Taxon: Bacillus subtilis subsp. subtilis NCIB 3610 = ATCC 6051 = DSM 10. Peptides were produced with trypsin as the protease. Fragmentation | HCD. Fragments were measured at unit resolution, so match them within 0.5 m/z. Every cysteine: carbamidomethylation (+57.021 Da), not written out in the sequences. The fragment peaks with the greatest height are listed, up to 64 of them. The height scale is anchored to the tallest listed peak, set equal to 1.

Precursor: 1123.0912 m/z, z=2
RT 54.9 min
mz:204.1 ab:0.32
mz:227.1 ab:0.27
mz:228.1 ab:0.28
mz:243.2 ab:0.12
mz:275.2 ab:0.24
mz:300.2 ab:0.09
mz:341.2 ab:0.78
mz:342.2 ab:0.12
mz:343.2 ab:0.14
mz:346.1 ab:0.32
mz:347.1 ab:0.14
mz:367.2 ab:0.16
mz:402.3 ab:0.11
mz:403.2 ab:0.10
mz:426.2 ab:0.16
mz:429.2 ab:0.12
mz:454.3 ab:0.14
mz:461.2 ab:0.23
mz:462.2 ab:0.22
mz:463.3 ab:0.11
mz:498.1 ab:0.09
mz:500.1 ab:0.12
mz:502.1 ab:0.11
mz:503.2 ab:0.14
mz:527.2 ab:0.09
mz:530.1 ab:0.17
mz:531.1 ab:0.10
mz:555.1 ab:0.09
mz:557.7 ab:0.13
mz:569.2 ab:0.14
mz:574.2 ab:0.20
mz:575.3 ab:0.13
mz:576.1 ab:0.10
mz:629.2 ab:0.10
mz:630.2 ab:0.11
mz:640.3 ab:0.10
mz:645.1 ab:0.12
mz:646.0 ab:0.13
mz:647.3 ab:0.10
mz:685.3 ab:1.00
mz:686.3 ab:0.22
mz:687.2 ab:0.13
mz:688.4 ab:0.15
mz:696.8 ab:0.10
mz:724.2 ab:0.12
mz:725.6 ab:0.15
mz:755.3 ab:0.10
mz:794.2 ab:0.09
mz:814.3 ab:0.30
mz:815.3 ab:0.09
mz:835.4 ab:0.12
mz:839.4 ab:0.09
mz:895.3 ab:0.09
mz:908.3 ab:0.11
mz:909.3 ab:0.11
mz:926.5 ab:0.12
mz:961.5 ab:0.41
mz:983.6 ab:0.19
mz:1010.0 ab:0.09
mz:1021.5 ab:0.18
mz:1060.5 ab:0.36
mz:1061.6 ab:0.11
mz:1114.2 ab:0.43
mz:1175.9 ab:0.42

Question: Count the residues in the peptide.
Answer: Residue count: 20.

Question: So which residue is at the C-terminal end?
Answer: Arginine (R).

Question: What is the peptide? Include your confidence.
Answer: LLNIDADTLTDVFEPGEVKR
How sure: 99%

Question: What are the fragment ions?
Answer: {"227.1": "b(2)", "341.2": "b(3)", "402.3": "y(3)", "426.2": "a(4)", "454.3": "b(4)", "569.2": "b(5)", "640.3": "b(6)", "685.3": "y(6)", "686.3": "y(6)+i", "755.3": "b(7)", "814.3": "y(7)", "815.3": "y(7)+i", "839.4": "b(8)-17", "961.5": "y(8)", "1010.0": "y(18)^2", "1060.5": "y(9)", "1061.6": "y(9)+i", "1114.2": "parent-18^2"}

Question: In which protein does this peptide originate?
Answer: tRNA (guanine-N(7)-)-methyltransferase (trmB, O34522), residues 92 to 111.

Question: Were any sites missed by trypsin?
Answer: Missed cleavages: 1; C-terminal to K19.